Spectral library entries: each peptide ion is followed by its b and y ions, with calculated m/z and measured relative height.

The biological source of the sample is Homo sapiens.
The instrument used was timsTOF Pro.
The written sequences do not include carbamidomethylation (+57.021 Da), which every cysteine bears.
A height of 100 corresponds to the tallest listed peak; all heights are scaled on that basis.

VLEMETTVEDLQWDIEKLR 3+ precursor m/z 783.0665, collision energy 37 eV
213.160 66 b2
288.203 78 y2
342.202 71 b3
416.298 95 y3
545.341 44 y4
658.425 48 y5
703.333 37 b6
722.875 57 y11(2+)
772.409 76 y12(2+)
773.452 43 y6
822.933 91 y13(2+)
873.457 100 y14(2+)
937.978 87 y15(2+)
959.531 74 y7
1003.499 82 y16(2+)
1068.020 88 y17(2+)
1087.589 71 y8
1124.562 54 y18(2+)
1200.674 7 y9

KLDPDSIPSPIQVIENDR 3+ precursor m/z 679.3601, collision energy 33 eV
385.208 88 b7(2+)
525.777 66 b10(2+)
533.231 74 y4
542.293 75 y9(2+)
585.809 73 y10(2+)
634.336 17 y11(2+)
646.315 100 y5
656.325 69 b6
745.384 58 y6
769.409 61 b7
873.442 83 y7
953.494 90 b9
954.489 41 y17(2+)
1163.631 51 b11
1267.664 42 y11
1291.689 63 b12

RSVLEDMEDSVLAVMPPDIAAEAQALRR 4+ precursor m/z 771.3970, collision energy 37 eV
258.174 6 y4(2+)
416.205 87 b7(2+)
456.293 49 b4
538.240 73 b9(2+)
549.823 45 y10(2+)
581.756 22 b10(2+)
585.336 25 b5
631.290 58 b11(2+)
655.862 56 y12(2+)
687.832 100 b12(2+)
700.362 34 b6
704.389 64 y13(2+)
714.437 6 y6
723.351 54 b13(2+)
769.909 48 y14(2+)
819.443 64 y15(2+)
831.403 57 b7
838.405 63 b15(2+)
854.962 73 y16(2+)
886.932 68 b16(2+)
911.504 62 y17(2+)
960.445 53 b8
1075.472 48 b9
1085.032 6 b20(2+)
1162.505 14 b10
1261.573 50 b11
1284.620 6 b24(2+)
1310.718 34 y12

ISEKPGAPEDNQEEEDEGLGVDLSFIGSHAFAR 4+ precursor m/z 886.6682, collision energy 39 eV
342.190 62 b7(2+)
458.261 34 b4
503.267 62 y9(2+)
546.783 44 y10(2+)
555.314 49 b5
601.320 33 y5
603.325 46 y11(2+)
633.802 67 b12(2+)
660.838 74 y12(2+)
683.372 100 b7
688.353 26 y6
710.373 34 y13(2+)
738.883 68 y14(2+)
745.374 31 y7
762.844 42 b14(2+)
780.425 35 b8
795.425 70 y15(2+)
823.936 86 y16(2+)
827.366 55 b15(2+)
858.458 38 y8
884.879 50 b16(2+)
888.457 49 y17(2+)
909.468 27 b9
945.971 84 y18(2+)
977.911 63 b18(2+)
1005.526 47 y9
1010.492 36 y19(2+)
1024.495 36 b10
1034.453 29 b19(2+)
1075.013 59 y20(2+)
1092.558 43 y10
1138.537 46 b11
1139.535 49 y21(2+)
1203.564 6 y22(2+)
1205.643 38 y11
1266.596 82 b12
1320.670 39 y12
1476.759 12 y14

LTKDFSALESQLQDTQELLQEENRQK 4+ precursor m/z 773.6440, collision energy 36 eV
402.204 56 y6(2+)
431.272 29 y3
438.745 24 b8(2+)
458.261 37 b4
503.266 31 b9(2+)
545.315 24 y4
546.782 15 b10(2+)
605.329 21 b5
610.812 32 b11(2+)
643.839 35 y10(2+)
667.354 24 b12(2+)
674.358 27 y5
692.361 35 b6
707.868 42 y11(2+)
731.383 25 b13(2+)
758.392 23 y12(2+)
763.398 53 b7
803.401 17 y6
815.905 100 y13(2+)
876.483 36 b8
879.935 79 y14(2+)
931.459 23 y7
936.477 69 y15(2+)
1000.506 30 y16(2+)
1005.525 18 b9
1044.022 30 y17(2+)
1044.543 25 y8
1081.055 57 b19(2+)
1092.557 3 b10
1108.543 42 y18(2+)
1157.627 14 y9
1200.604 22 y20(2+)
1220.616 19 b11
1286.670 13 y10
1333.700 23 b12

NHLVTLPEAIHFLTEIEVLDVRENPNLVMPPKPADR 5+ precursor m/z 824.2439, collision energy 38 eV
252.109 38 b2
283.158 53 b5(2+)
365.193 49 b3
456.242 76 y8(2+)
458.236 58 y4
464.262 13 b4
565.309 55 b5
613.338 76 b11(2+)
678.393 55 b6
683.383 30 y6
743.414 51 b13(2+)
780.436 62 y7
858.459 100 b15(2+)
867.459 91 y15(2+)
911.477 50 y8
915.001 66 b16(2+)
974.507 31 y17(2+)
975.526 39 b9
979.523 40 b17(2+)
1010.545 55 y9
1029.057 21 b18(2+)
1088.610 38 b10
1123.629 40 y10
1201.647 30 y21(2+)

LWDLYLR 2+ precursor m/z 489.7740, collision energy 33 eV
288.203 41 y2
415.198 37 b3
451.266 75 y3
564.350 59 y4
679.377 100 y5
865.457 43 y6

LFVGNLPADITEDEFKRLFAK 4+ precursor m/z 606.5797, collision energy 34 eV
261.160 66 b2
478.302 48 y4
519.808 63 y8(2+)
531.293 95 b5
634.404 41 y5
641.843 100 y10(2+)
644.377 64 b6
692.367 65 y11(2+)
748.909 56 y12(2+)
762.498 29 y6
806.422 89 y13(2+)
841.941 40 y14(2+)
890.467 51 y15(2+)
909.567 46 y7
927.493 27 b9
1032.542 42 y18(2+)
1038.609 7 y8
1153.636 31 y9
1282.679 27 y10
1383.727 32 y11
1385.695 18 b13

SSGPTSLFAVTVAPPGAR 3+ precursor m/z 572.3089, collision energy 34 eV
303.178 29 y3
400.230 51 y4
497.283 100 y5
568.320 28 y6
630.309 18 b7
667.389 20 y7
768.436 28 y8
777.378 38 b8
848.415 22 b9
867.505 12 y9
947.483 27 b10
1048.531 27 b11

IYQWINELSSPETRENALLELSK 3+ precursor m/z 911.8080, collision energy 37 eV
405.213 48 b3
476.271 64 y4
589.356 7 y5
591.293 88 b4
637.359 100 y11(2+)
704.377 47 b5
750.407 79 y13(2+)
773.477 50 y7
793.923 49 y14(2+)
818.420 55 b6
837.439 77 y15(2+)
893.981 86 y16(2+)
947.462 18 b7
958.502 47 y17(2+)
1015.524 69 y18(2+)
1016.562 48 y9
1072.066 64 y19(2+)
1073.034 58 b18(2+)
1147.578 73 b9
1165.105 86 y20(2+)
1229.135 46 y21(2+)
1310.666 56 y22(2+)

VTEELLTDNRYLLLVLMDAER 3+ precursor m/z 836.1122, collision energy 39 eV
330.166 34 b3
375.199 57 y3
459.209 41 b4
490.226 28 y4
572.293 20 b5
586.301 12 b10(2+)
621.266 29 y5
667.833 49 b11(2+)
668.371 15 y11(2+)
724.375 31 b12(2+)
734.350 100 y6
780.917 44 b13(2+)
786.424 10 b7
803.443 97 y13(2+)
833.419 39 y7
837.459 36 b14(2+)
860.956 27 y14(2+)
886.993 42 b15(2+)
901.451 26 b8
911.480 32 y15(2+)
946.503 24 y8
968.022 79 y16(2+)
1024.564 36 y17(2+)
1059.587 33 y9
1089.085 32 y18(2+)
1153.607 49 y19(2+)
1171.595 26 b10
1204.130 32 y20(2+)
1334.659 16 b11
1335.734 14 y11
1560.827 38 b13

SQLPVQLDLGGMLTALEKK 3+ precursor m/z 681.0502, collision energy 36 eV
216.098 34 b2
275.208 42 y2
329.182 61 b3
401.755 94 y7(2+)
517.334 40 y4
588.372 51 y5
689.419 60 y6
758.924 32 y14(2+)
856.984 83 y16(2+)
881.473 27 b8
913.526 100 y17(2+)
990.565 61 y9
1047.587 41 y10
1275.698 42 y12